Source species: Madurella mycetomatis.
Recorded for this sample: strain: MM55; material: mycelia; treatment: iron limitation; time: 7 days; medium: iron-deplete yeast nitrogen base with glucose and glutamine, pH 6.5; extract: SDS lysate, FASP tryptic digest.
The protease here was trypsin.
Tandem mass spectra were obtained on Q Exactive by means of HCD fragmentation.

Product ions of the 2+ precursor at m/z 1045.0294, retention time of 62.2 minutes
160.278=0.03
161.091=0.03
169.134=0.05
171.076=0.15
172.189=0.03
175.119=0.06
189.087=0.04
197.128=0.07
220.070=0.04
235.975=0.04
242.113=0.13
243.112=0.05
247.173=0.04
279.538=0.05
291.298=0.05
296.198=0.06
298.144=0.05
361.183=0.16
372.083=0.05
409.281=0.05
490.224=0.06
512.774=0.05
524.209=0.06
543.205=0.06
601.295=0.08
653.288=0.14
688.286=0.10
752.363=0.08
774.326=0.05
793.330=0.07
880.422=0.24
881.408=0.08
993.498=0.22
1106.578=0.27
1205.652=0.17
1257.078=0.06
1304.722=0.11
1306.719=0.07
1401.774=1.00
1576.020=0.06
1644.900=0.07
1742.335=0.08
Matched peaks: a2 = 161.091, PV-CO internal = 169.134, b2-H2O = 171.076, y1 = 175.119, b2 = 189.087, PV internal = 197.128, b3-H2O = 242.113, PVV internal = 296.198, y3 = 361.183, PVVL internal = 409.281, y4 = 490.224, b6-NH3 = 543.205, y5 = 653.288, b7 = 688.286, y6 = 752.363, y7 = 880.422, y8 = 993.498, y9 = 1106.578, y10 = 1205.652, y11 = 1304.722, y12 = 1401.774
Candidate: STAADNQPVVLIQVYEGER (0.99)
Chemical formula: C90H145N25O32
Precursor mass error: -2.2 ppm
Intensity explained: 74%
Cleavages seen: 12 of 18
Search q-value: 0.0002
Protein's organism: Madurella mycetomatis
Measured neutral mass: 2088.044 Da
Peptide ends: one end was not made by the enzyme